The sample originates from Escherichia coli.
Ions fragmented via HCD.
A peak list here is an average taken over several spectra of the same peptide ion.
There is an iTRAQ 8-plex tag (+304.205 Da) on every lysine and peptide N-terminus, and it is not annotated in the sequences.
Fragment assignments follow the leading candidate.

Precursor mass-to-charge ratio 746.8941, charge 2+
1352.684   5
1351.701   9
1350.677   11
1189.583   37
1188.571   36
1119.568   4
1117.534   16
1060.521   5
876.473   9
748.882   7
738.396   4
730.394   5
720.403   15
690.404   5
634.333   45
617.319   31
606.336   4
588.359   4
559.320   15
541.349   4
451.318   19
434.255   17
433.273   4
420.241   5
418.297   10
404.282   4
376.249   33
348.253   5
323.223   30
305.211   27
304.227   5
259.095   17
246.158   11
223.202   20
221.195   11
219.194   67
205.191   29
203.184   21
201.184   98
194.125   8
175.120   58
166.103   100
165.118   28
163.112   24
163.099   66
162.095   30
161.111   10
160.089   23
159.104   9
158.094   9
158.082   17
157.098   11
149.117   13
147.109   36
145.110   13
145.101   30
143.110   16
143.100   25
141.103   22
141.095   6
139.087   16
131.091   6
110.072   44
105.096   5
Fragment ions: 175.120 is y1+, 617.319 is y5+, 1060.521 is y10+, 1117.534 is y11+, 376.249 is b1+, 433.273 is b2+, 690.404 is b5+, 876.473 is b7+, 158.094 is y1-NH3+, 559.320 is b4-H2O+, 348.253 is a1+, 738.396 is precursor-NH3++, 110.072 is immonium H, 305.211 is tag ion
Peptide call: AGGSIADFTGHR, probability 0.90